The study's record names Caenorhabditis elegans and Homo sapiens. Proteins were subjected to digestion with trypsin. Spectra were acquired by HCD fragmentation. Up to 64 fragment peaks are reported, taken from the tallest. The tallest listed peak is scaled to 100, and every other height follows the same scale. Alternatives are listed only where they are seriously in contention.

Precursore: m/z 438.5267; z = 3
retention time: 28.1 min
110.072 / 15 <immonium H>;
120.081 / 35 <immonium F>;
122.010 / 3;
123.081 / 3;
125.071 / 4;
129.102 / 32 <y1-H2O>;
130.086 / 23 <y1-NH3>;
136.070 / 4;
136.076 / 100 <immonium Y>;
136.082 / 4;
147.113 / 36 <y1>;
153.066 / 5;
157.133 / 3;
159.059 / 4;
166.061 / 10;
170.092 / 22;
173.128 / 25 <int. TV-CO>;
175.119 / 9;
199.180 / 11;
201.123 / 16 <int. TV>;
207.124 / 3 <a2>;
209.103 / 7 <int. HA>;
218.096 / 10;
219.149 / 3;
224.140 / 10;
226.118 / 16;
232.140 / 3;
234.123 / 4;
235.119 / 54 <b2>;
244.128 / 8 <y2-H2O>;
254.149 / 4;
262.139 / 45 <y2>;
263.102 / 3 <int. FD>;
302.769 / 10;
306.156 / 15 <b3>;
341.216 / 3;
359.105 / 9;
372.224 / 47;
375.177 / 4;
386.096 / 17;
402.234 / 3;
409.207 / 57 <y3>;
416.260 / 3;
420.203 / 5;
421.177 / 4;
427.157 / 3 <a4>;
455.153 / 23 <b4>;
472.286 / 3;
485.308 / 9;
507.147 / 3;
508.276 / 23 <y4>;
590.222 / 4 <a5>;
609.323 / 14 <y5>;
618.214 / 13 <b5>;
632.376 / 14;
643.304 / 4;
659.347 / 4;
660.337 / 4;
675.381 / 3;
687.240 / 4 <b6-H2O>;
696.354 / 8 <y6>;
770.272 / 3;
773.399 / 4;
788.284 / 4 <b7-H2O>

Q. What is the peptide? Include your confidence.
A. PHAC(+45.99)YSTVFDK [0.99]

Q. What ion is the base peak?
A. m/z 136.076 is assigned as immonium Y, that is, the immonium ion of tyrosine.

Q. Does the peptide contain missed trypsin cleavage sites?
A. Missed sites: 0.

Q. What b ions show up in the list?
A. b2, b3, b4 and b5.